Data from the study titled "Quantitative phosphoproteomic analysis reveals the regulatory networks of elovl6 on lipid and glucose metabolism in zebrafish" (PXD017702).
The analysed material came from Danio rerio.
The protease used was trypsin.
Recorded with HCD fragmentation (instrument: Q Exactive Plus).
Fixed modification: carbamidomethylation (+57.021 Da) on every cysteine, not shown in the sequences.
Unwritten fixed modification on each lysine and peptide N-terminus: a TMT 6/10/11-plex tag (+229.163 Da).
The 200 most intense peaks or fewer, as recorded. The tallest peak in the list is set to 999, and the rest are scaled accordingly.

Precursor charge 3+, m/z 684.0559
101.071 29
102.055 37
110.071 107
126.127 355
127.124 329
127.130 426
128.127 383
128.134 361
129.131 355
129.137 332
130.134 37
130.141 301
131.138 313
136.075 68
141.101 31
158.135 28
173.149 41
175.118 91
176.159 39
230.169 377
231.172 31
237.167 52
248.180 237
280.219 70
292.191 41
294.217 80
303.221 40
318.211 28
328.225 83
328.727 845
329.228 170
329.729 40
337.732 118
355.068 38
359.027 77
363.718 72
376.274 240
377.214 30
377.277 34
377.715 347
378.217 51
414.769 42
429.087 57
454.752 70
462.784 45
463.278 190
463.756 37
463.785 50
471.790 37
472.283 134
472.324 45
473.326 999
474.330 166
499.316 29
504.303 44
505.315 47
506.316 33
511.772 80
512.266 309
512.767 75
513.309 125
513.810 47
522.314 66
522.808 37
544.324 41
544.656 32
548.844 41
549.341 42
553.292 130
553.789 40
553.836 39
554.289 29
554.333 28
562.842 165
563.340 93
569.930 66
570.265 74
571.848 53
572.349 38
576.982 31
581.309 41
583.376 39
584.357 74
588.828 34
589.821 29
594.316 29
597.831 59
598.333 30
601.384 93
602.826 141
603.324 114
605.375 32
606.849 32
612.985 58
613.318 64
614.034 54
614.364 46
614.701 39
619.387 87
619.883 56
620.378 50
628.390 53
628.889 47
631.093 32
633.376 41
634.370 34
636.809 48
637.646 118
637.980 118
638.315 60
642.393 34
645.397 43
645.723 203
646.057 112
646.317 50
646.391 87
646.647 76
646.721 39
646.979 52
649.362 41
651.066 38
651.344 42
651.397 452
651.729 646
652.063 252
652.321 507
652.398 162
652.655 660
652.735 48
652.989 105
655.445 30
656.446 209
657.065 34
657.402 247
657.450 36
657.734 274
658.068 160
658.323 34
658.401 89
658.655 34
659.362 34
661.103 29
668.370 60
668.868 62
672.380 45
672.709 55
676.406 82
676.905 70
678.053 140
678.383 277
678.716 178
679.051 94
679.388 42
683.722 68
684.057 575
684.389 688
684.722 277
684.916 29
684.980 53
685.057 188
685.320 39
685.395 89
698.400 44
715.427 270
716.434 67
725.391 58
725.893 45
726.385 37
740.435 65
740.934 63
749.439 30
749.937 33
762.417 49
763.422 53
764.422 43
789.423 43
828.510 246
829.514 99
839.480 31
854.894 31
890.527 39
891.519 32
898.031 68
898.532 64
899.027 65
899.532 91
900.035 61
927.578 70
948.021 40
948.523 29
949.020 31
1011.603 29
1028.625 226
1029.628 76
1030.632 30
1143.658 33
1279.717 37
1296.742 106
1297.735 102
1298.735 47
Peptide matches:
* KS[Phospho]PGNTVLNQPK [high]
Calculated monoisotopic mass: 2049.1592 Da; Explained intensity: 63%; Bond coverage: 10 of 11; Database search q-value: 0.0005; Protein: SAFB-like transcription modulator (sltm, F1Q6F9); Residues: 489-500; Organism: Danio rerio
Matched peaks: 101.071 -> imm. Q, 126.127 -> tag reporter, 127.124 -> tag reporter, 127.130 -> tag reporter, 128.127 -> tag reporter, 128.134 -> tag reporter, 129.131 -> tag reporter, 129.137 -> tag reporter, 130.134 -> tag reporter, 130.141 -> tag reporter, 131.138 -> tag reporter, 230.169 -> intact tag, 231.172 -> intact tag 13C, 237.167 -> y2^2+, 294.217 -> b1^2+, 328.727 -> b2-98^2+, 329.228 -> b2-98^2+ 13C, 329.729 -> b2-98^2+ 13C2, 376.274 -> y1, 377.277 -> y1 13C, 377.715 -> b2^2+, 378.217 -> b2^2+ 13C, 454.752 -> b4^2+, 462.784 -> b5-98^2+, 473.326 -> y2, 474.330 -> y2 13C, 511.772 -> b5^2+, 513.309 -> b6-98^2+, 513.810 -> b6-98^2+ 13C, 553.292 -> b6-18^2+, 553.789 -> b6-18^2+ 13C, 554.289 -> b6-18^2+ 13C2, 562.842 -> b7-98^2+, 563.340 -> b7-98^2+ 13C, 583.376 -> y3-18, 584.357 -> y3-17, 601.384 -> y3, 602.826 -> b7-18^2+, 603.324 -> b7-18^2+ 13C, 619.387 -> b8-98^2+, 651.397 -> prec-98^3+, 651.729 -> prec-98^3+ 13C, 652.063 -> prec-98^3+ 13C2, 652.398 -> prec-98^3+ 13C3, 656.446 -> b2-98, 657.450 -> b2-98 13C, 659.362 -> b8-18^2+, 668.370 -> b8^2+, 668.868 -> b8^2+ 13C, 676.406 -> b9-98^2+, 676.905 -> b9-98^2+ 13C, 678.053 -> prec-18^3+, 678.383 -> prec-17^3+, 678.716 -> prec-17^3+ 13C, 679.051 -> prec-17^3+ 13C2, 679.388 -> prec-17^3+ 13C3, 684.057 -> prec^3+, 684.389 -> prec^3+ 13C, 684.722 -> prec^3+ 13C2, 685.057 -> prec^3+ 13C3, 698.400 -> y4-17, 715.427 -> y4, 716.434 -> y4 13C, 725.391 -> b9^2+, 725.893 -> b9^2+ 13C, 740.435 -> b10-98^2+, 740.934 -> b10-98^2+ 13C, 789.423 -> b10^2+, 828.510 -> y5, 829.514 -> y5 13C, 927.578 -> y6, 1011.603 -> y7-17, 1028.625 -> y7, 1029.628 -> y7 13C, 1030.632 -> y7 13C2, 1279.717 -> y10-17, 1296.742 -> y10, 1297.735 -> y10 13C, 1298.735 -> y10 13C2